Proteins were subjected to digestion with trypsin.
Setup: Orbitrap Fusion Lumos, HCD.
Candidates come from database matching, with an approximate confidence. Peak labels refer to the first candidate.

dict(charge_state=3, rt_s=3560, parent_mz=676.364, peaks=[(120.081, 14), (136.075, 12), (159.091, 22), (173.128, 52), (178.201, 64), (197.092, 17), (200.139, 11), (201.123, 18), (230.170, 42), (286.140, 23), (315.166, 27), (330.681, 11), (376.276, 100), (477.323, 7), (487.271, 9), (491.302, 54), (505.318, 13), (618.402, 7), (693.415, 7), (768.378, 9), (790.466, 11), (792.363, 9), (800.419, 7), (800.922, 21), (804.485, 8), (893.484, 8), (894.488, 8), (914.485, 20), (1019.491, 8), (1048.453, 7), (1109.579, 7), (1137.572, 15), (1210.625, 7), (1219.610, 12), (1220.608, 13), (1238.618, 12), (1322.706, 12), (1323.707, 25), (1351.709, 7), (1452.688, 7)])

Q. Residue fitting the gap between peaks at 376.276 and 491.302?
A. Spacing 115.026 -> aspartate (D), residue mass 115.027.

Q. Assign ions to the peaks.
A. y1 (376.276); y2 (491.302); y4 (790.466); y11++ (800.419); b2 (201.123); b3 (315.166); b8 (893.484); y3-NH3++ (330.681); b11-H2O (1219.610); a2 (173.128); immonium W (159.091); intact tag (230.170); b8 13C (894.488); b11-H2O 13C (1220.608)

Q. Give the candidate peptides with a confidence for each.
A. SINLPRPDNETLWDK(+229.16) (prob. 99%)

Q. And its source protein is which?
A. Phosphorylase b kinase regulatory subunit beta (Phkb, Q7TSH2), residues 26 to 40.

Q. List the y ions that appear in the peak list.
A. y1, y2, y4 and y11.